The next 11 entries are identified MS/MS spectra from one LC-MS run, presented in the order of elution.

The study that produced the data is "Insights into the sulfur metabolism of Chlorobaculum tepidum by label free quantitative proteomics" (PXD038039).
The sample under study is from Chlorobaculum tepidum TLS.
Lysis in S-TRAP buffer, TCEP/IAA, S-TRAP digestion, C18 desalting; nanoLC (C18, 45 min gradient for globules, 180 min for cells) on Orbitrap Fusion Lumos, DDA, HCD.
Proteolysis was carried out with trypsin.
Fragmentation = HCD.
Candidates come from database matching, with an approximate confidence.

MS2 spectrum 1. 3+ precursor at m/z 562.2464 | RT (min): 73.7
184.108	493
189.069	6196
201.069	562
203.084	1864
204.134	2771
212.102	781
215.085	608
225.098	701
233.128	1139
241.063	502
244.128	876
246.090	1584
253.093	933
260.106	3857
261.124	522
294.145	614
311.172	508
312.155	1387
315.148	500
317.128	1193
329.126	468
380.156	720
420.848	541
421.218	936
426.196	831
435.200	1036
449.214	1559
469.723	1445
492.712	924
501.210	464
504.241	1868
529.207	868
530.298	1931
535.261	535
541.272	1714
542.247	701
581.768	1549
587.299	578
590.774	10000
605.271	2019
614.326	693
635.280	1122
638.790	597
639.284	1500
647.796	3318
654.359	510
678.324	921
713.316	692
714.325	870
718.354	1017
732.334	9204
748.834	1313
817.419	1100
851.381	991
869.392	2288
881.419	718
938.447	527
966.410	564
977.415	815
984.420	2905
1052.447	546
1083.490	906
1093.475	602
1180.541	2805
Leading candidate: GMAMNPVDHPMGGGEGK
Est. probability: 99%
Chemical formula: C68H109N21O23S3
Matched intensity: 75%
Marked peaks: 184.108 (internal-NP-CO), 189.069 (b2), 203.084 (internal-MA), 204.134 (y2), 212.102 (internal-NP), 225.098 (internal-DH-CO), 246.090 (internal-MN), 253.093 (internal-DH), 260.106 (b3), 311.172 (internal-NPV), 312.155 (internal-PVD), 317.128 (internal-AMN), 426.196 (y9-H2O^2), 435.200 (y9^2), 449.214 (internal-PVDH), 492.712 (y10^2), 504.241 (y6), 529.207 (internal-PMGGGE), 542.247 (y11^2), 581.768 (y12-H2O^2), 590.774 (y12^2), 635.280 (y7), 638.790 (y13-H2O^2), 639.284 (y13-NH3^2), 647.796 (y13^2), 713.316 (y14^2), 714.325 (y8-H2O), 732.334 (y8), 748.834 (y15^2), 851.381 (y9-H2O), 869.392 (y9), 966.410 (y10-H2O), 984.420 (y10), 1083.490 (y11), 1180.541 (y12)
Likely interfering peptide: SGVYLGPEM[Oxidation]R/2 at m/z 562.77, with 244.128 (b3), 605.271 (y5), 718.354 (y6), 881.419 (y7)

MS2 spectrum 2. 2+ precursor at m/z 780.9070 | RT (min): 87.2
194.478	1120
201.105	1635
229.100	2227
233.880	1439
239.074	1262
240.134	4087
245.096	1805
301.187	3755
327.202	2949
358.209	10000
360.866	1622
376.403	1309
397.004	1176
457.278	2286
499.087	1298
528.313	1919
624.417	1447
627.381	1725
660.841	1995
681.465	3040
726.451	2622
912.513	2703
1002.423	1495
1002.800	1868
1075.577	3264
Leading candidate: EKPMYGEVVAVGPGK
Est. probability: 99%
Chemical formula: C70H113N17O21S
Matched intensity: 65%
Marked peaks: 201.105 (internal-PM-CO), 229.100 (internal-PM), 240.134 (b2-H2O), 301.187 (y3), 327.202 (a3), 358.209 (y4), 457.278 (y5), 528.313 (y6), 627.381 (y7), 726.451 (y8), 912.513 (y10), 1075.577 (y11)

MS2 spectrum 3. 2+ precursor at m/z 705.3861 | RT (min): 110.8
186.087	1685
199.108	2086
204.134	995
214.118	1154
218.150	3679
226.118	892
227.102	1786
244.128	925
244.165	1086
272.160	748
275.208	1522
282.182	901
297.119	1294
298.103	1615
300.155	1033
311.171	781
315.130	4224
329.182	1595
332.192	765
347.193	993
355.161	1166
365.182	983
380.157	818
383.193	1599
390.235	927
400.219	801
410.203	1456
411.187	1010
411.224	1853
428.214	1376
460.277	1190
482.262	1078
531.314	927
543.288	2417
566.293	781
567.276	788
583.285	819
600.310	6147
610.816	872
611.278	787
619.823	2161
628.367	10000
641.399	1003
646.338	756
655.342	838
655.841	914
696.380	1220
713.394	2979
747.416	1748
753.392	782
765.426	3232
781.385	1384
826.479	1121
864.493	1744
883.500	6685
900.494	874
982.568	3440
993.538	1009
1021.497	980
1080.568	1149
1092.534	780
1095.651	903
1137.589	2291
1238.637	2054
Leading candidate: QGEIVGLLGPNGAGK
Est. probability: 90%
Chemical formula: C61H104N18O20
Matched intensity: 40%
Marked peaks: 186.087 (b2), 204.134 (y2), 297.119 (b3-H2O), 298.103 (b3-NH3), 300.155 (internal-GEI), 315.130 (b3), 332.192 (y4), 400.219 (a4), 410.203 (b4-H2O), 411.187 (b4-NH3), 428.214 (b4), 543.288 (y6), 566.293 (b6-H2O), 567.276 (b6-NH3), 583.285 (y7-NH3), 600.310 (y7), 696.380 (p-H2O^2), 713.394 (y8), 826.479 (y9), 883.500 (y10), 982.568 (y11), 1095.651 (y12)

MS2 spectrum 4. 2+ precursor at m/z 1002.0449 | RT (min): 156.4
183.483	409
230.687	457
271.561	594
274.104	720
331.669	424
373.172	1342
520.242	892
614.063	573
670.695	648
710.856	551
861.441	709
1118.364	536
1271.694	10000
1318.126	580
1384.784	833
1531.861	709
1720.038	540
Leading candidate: VSGEVFIPLTVGGGISSVER
Est. probability: 90%
Chemical formula: C89H147N23O29
Matched intensity: 70%
Marked peaks: 274.104 (internal-SGE), 373.172 (b4), 861.441 (y9), 1271.694 (y13), 1384.784 (y14), 1531.861 (y15)

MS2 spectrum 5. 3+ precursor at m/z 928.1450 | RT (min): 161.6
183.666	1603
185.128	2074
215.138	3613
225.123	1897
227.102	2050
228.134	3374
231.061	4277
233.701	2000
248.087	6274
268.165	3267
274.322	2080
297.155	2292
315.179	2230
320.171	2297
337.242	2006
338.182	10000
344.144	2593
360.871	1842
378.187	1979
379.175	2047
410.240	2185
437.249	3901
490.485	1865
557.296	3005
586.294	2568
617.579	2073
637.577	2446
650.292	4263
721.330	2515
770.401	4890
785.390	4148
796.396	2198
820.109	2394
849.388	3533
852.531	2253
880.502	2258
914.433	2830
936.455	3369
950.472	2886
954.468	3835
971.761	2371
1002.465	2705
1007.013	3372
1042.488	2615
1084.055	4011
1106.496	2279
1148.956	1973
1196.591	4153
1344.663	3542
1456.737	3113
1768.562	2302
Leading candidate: VTHVSTGGGASLEFLEGKELPGIAALND
Est. probability: 90%
Chemical formula: C122H196N32O42
Matched intensity: 48%
Marked peaks: 185.128 (internal-IA), 228.134 (internal-LN), 231.061 (y2-NH3), 248.087 (y2), 268.165 (internal-LPG), 320.171 (b3-H2O), 338.182 (b3), 344.144 (y3-NH3), 410.240 (internal-PGIAA), 437.249 (b4), 770.401 (y8), 796.396 (b9), 936.455 (b11-H2O), 950.472 (b19^2), 954.468 (b11), 1007.013 (b20^2), 1084.055 (b22^2), 1196.591 (b13), 1456.737 (b15)

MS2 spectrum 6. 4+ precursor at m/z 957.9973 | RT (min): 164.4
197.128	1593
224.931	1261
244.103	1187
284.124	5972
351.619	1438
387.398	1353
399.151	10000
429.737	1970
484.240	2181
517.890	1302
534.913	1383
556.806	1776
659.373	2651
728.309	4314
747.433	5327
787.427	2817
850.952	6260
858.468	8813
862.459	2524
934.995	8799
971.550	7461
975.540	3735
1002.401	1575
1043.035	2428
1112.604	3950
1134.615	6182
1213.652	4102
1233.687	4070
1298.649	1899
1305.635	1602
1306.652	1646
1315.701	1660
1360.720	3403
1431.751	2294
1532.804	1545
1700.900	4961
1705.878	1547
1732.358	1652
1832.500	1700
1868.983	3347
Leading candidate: KGSVTSVQAIYVPADDLTDPAPATAFTHLDATTVLSR
Est. probability: 90%
Chemical formula: C169H270N44O57
Matched intensity: 81%
Marked peaks: 197.128 (internal-VP), 284.124 (internal-PAD), 399.151 (internal-PADD), 429.737 (b9^2), 556.806 (y10^2), 659.373 (b7), 747.433 (y7), 787.427 (b8), 850.952 (y16^2), 858.468 (b9), 862.459 (y8), 934.995 (y18^2), 971.550 (b10), 975.540 (y9), 1043.035 (y20^2), 1112.604 (y10), 1134.615 (b11), 1213.652 (y11), 1233.687 (b12), 1298.649 (y25^2), 1360.720 (y12), 1431.751 (y13), 1532.804 (y14), 1700.900 (y16), 1868.983 (y18)

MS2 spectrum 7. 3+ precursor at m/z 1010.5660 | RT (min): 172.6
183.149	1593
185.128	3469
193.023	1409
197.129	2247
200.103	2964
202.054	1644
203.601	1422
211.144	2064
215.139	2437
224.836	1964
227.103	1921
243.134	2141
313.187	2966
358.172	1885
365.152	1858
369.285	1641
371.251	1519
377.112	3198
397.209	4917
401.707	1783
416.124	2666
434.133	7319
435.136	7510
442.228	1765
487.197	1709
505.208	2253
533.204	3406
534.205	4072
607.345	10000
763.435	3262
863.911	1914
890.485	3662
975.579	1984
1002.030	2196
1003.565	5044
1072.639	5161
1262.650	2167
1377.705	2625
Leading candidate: AIIAGAGGAAHLPGVTAAM[Oxidation]TPLPVIGVPIYSK
Est. probability: 90%
Chemical formula: C139H229N35O38S
Matched intensity: 38%
Marked peaks: 185.128 (b2), 200.103 (internal-AGA), 313.187 (internal-IAGA), 397.209 (y3), 607.345 (y5), 763.435 (y7), 890.485 (b11), 975.579 (y9), 1003.565 (b12), 1072.639 (y10)

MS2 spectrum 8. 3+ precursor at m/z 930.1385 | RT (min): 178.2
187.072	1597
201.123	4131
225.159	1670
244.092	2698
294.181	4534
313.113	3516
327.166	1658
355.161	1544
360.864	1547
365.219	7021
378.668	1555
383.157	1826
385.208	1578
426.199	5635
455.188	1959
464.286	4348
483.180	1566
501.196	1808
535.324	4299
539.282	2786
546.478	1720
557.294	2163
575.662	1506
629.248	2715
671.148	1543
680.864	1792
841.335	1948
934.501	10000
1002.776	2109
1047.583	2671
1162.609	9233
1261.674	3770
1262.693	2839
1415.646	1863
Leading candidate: DGASLLTQAGEENAGLVDIGDNLAVAFK
Est. probability: 90%
Chemical formula: C120H194N32O44
Matched intensity: 68%
Marked peaks: 187.072 (internal-GE), 201.123 (internal-SL), 244.092 (b3), 294.181 (y2), 313.113 (b4-H2O), 365.219 (y3), 385.208 (internal-GLVD), 426.199 (b5-H2O), 464.286 (y4), 535.324 (y5), 539.282 (b6-H2O), 557.294 (b6), 934.501 (y9), 1047.583 (y10), 1162.609 (y11), 1261.674 (y12)

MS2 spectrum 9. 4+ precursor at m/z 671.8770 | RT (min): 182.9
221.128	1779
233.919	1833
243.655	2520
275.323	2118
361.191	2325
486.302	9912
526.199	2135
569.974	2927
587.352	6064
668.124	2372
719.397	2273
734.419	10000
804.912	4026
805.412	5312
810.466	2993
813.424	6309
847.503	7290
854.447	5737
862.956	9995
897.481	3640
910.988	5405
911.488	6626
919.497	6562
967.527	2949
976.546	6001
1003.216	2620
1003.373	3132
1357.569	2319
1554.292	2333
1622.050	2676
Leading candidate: QQVRPEFLNRIDEVILFTPLTR
Est. probability: 90%
Chemical formula: C122H198N34O34
Matched intensity: 67%
Marked peaks: 243.655 (y4^2), 486.302 (y4), 587.352 (y5), 734.419 (y6), 804.912 (b13-NH3^2), 805.412 (b13-NH3^2+i), 813.424 (b13^2), 847.503 (y7), 854.447 (b14-NH3^2), 862.956 (b14^2), 910.988 (b15-NH3^2), 911.488 (b15-NH3^2+i), 919.497 (b15^2), 967.527 (b16-NH3^2)

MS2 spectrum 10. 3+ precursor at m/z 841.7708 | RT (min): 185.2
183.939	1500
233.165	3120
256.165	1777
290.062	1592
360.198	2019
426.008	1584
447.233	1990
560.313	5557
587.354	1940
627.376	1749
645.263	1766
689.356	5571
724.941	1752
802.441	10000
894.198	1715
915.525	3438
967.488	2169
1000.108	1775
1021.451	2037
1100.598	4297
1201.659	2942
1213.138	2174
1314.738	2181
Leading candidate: AALFLASDDASFITGQILEISGGAR
Est. probability: 90%
Chemical formula: C112H179N29O37
Matched intensity: 65%
Marked peaks: 256.165 (b3), 360.198 (y4), 447.233 (y5), 560.313 (y6), 587.354 (b6), 689.356 (y7), 802.441 (y8), 915.525 (y9), 1100.598 (y11), 1201.659 (y12), 1314.738 (y13)

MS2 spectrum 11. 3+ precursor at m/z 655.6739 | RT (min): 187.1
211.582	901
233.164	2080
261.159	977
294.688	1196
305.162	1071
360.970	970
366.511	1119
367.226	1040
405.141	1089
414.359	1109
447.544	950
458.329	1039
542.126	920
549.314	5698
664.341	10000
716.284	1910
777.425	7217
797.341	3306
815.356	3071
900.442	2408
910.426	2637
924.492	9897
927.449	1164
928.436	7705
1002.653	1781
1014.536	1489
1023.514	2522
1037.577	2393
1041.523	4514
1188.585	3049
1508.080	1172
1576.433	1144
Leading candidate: EEEGRDVLLFIDNIFR
Est. probability: 90%
Chemical formula: C88H137N23O28
Matched intensity: 80%
Marked peaks: 233.164 (internal-LF-CO), 261.159 (internal-LF), 305.162 (y2-NH3), 549.314 (y4), 664.341 (y5), 716.284 (b6), 777.425 (y6), 797.341 (b7-H2O), 815.356 (b7), 900.442 (a8), 910.426 (b8-H2O), 924.492 (y7), 928.436 (b8), 1023.514 (b9-H2O), 1037.577 (y8), 1041.523 (b9), 1188.585 (b10)